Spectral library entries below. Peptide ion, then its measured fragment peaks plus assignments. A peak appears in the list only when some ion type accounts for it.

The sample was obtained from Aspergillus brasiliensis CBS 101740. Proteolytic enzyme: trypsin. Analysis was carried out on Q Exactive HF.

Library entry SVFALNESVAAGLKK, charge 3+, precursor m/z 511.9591
120.0808 / 45 [immonium F]
129.1014 / 18 [y1-H2O]
147.1123 / 10 [y1]
159.1125 / 100 [a2]
187.1072 / 14 [b2]
191.1168 / 14 [int. FA-CO]
219.1127 / 20 [int. FA]
228.1349 / 8 [int. LN]
587.3872 / 16 [y6]
600.8439 / 10 [y12++]
686.4571 / 6 [y7]
773.4897 / 12 [y8]
902.5232 / 10 [y9]
1016.5721 / 17 [y10]
Conf.: high, 99%